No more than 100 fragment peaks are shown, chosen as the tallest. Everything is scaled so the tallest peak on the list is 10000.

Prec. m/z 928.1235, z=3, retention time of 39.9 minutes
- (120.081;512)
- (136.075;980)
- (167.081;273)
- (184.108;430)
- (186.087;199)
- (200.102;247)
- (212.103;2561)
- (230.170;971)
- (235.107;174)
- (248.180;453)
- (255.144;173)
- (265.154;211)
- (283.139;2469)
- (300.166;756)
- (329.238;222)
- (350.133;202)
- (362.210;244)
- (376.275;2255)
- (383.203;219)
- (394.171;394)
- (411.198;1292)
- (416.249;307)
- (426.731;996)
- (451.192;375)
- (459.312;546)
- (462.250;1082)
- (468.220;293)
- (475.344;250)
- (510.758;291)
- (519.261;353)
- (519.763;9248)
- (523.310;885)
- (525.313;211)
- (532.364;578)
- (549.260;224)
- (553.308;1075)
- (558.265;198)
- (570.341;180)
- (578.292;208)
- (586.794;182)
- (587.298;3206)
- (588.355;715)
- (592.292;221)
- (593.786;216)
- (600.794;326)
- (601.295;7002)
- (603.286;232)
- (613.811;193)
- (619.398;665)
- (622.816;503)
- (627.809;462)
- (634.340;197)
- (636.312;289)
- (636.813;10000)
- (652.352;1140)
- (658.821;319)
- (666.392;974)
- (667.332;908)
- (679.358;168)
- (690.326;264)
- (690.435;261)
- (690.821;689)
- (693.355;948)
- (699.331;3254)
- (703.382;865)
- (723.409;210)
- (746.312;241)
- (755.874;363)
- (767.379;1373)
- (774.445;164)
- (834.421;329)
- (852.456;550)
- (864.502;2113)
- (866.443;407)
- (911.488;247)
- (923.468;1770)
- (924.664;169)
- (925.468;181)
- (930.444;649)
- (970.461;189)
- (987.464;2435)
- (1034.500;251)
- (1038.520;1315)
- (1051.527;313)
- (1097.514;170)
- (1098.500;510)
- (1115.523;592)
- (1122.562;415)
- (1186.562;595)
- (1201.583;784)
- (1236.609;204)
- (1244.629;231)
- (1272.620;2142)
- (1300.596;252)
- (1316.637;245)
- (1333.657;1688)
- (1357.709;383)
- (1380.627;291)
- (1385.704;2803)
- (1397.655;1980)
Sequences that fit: {"[TMT6plex]-WHLGEADYALPNAQGYDEM[Oxidation]K[TMT6plex]": "99%"}
PTMs: a TMT 6/10/11-plex tag on the N-terminus, oxidation on M19 and a TMT 6/10/11-plex tag on K20 | Chemical formula: C119[13C]8H186N28[15N]2O38S | Theoretical neutral mass: 2781.3474 Da | Precursor mass error: +0.5 ppm | Bond coverage: 19 of 19 | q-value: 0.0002 | Precursor neutral mass: 2781.349 Da | Order not fixed by the main ion series: none
Annotation: 376.275 y_1, 523.310 y_2, 652.352 y_3, 767.379 y_4, 930.444 y_5, 987.464 y_6, 1115.523 y_7, 558.265 y_7 2+, 1186.562 y_8, 593.786 y_8 2+, 1300.596 y_9, 1397.655 y_10, 699.331 y_10 2+, 755.874 y_11 2+, 416.249 b_1, 553.308 b_2, 666.392 b_3, 723.409 b_4, 362.210 b_4 2+, 852.456 b_5, 426.731 b_5 2+, 462.250 b_6 2+, 1038.520 b_7, 519.763 b_7 2+, 1201.583 b_8, 601.295 b_8 2+, 1272.620 b_9, 636.813 b_9 2+, 1385.704 b_10, 693.355 b_10 2+, 834.421 b_13 2+, 459.312 y_2-CH4SO, 588.355 y_3-CH4SO, 634.340 y_3-H2O, 703.382 y_4-CH4SO, 866.443 y_5-CH4SO, 923.468 y_6-CH4SO, 1051.527 y_7-CH4SO, 1097.514 y_7-H2O, 1098.500 y_7-NH3, 549.260 y_7-H2O 2+, 1122.562 y_8-CH4SO, 1236.609 y_9-CH4SO, 1333.657 y_10-CH4SO, 1380.627 y_10-NH3, 667.332 y_10-CH4SO 2+, 690.326 y_10-H2O 2+, 690.821 y_10-NH3 2+, 510.758 b_7-H2O 2+, 592.292 b_8-H2O 2+, 627.809 b_9-H2O 2+, 525.313 a_2, 1244.629 a_9, 1357.709 a_10, 184.108 int PN-CO, 186.087 int NA, 200.102 int AQ, 212.103 int PN, 235.107 int YA, 283.139 int PNA, 350.133 int ADY, 411.198 int PNAQ, 468.220 int PNAQG, 136.075 imm. Y, 230.170 cleaved tag

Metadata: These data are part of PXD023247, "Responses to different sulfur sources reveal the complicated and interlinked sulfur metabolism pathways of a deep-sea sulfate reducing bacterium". The sample originates from Oceanidesulfovibrio marinus. Sample conditions: run type: fraction series; strain: CS1; material: cells. Digestion was done with trypsin. Instrument: Q Exactive Plus, HCD.